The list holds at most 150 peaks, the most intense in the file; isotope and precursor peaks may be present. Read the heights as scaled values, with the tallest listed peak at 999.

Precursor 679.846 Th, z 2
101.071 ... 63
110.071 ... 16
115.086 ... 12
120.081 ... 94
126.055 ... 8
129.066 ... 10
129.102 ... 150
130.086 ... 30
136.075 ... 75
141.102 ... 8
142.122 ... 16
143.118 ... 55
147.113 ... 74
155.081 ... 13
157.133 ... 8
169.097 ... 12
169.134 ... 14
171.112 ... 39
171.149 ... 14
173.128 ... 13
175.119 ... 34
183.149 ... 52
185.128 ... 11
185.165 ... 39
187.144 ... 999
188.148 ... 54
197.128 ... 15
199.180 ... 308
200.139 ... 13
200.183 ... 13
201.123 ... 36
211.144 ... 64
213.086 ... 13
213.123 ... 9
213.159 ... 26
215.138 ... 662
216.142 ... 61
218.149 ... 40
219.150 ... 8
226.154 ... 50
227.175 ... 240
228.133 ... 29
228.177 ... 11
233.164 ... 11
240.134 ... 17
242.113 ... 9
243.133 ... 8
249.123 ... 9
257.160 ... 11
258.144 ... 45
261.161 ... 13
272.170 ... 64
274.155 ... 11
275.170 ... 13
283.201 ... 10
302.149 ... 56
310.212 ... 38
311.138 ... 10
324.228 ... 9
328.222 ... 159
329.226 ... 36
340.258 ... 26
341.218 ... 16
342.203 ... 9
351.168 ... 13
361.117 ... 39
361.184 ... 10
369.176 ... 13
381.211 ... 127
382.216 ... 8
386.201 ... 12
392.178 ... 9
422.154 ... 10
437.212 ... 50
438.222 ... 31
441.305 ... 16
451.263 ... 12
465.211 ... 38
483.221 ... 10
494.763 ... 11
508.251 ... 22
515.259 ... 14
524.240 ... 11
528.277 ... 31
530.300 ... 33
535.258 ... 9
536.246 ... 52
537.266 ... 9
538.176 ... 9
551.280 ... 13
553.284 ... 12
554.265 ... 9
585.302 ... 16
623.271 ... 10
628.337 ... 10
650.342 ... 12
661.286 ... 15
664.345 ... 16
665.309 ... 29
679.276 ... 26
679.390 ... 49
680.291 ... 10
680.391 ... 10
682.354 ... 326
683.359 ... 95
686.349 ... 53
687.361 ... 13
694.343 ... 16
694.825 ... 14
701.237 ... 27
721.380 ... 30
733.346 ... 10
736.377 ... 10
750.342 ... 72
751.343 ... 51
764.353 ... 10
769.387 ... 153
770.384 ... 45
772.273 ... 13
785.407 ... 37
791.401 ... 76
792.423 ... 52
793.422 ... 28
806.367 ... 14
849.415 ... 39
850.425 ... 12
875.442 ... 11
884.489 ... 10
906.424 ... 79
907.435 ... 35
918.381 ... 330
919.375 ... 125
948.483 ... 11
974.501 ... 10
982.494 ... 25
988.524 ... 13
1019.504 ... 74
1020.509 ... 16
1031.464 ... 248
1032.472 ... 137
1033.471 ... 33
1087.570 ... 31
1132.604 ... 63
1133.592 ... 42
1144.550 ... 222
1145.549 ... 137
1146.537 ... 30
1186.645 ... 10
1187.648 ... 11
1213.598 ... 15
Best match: TIILC(+45.99)SPGFYAK
P(correct): 99%
Cleavages seen: 10 of 11; Source protein: Protein DOM34 (DOM34, P33309); Location: 210-221; Protein's organism: Saccharomyces cerevisiae; Observed mass: 1357.677 Da; Residues whose order the peaks leave open: T1-I2
Interpreted peaks:
- 120.08: imm. F
- 129.10: y1-H2O
- 130.09: y1-NH3
- 136.08: imm. Y
- 147.11: y1
- 155.08: int. PG
- 187.14: a2
- 188.15: a2 iso1
- 197.13: b2-H2O
- 199.18: int. II-CO
- 200.14: y2-H2O
- 200.18: int. II-CO iso1
- 201.12: y2-NH3
- 215.14: b2
- 216.14: b2 iso1
- 218.15: y2
- 227.18: int. II
- 228.18: int. II iso1
- 242.11: int. SPG
- 302.15: int. PGF
- 310.21: b3-H2O
- 311.14: int. FY
- 328.22: b3
- 329.23: b3 iso1
- 340.26: int. IIL
- 381.21: y3
- 382.22: y3 iso1
- 441.31: b4
- 465.21: int. PGFY
- 528.28: y4
- 536.25: int. PGFYA
- 585.30: y5
- 682.35: y6
- 683.36: y6 iso1
- 769.39: y7
- 770.38: y7 iso1
- 918.38: y8
- 1031.46: y9
- 1032.47: y9 iso1
- 1033.47: y9 iso2
- 1144.55: y10
- 1145.55: y10 iso1

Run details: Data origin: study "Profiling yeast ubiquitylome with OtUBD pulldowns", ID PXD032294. The biological source of the sample is Saccharomyces cerevisiae. Experimental condition: material: whole cell lysate, affinity pulldown eluate; medium: YPD; time: mid-exponential phase. Proteolysis was carried out with trypsin. The instrument used was Q Exactive.